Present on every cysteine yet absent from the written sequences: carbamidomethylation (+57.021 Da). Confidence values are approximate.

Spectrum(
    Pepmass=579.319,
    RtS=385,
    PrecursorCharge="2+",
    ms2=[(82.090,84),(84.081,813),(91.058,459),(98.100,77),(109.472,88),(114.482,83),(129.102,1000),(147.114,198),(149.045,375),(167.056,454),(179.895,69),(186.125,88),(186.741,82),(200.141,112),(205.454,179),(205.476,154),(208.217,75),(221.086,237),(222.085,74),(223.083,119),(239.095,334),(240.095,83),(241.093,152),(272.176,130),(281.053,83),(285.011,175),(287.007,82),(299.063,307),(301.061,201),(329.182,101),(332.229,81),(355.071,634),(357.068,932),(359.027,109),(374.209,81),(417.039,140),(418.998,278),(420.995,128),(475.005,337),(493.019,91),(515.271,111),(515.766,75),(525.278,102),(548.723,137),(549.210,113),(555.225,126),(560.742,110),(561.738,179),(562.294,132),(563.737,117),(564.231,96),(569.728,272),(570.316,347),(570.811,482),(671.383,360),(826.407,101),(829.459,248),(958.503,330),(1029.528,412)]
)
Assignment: KAEGTPNQGKK
ID confidence: 99%
PTMs: none; Molecular formula: C48H84N16O17; Calculated mass: 1156.6200 Da; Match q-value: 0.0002; Protein's organism: Homo sapiens; Observed mass: 1156.623 Da
Ions assigned: 84.081 -> imm(K-17); 129.102 -> y1-18; 147.114 -> y1; 200.141 -> b2; 329.182 -> b3; 332.229 -> y3; 515.271 -> y10^2+; 525.278 -> PNQGK internal; 570.316 -> p-18^2+; 570.811 -> p-17^2+; 671.383 -> y6; 826.407 -> b8; 829.459 -> y8; 958.503 -> y9; 1029.528 -> y10

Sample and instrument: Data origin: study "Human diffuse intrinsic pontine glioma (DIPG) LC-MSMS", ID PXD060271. organism=Homo sapiens. Recorded for this sample: material: cells; extract: anti-Flag immunoprecipitation. Digestion of the proteins employed trypsin. The instrument was Q Exactive HF, and the fragmentation method was HCD.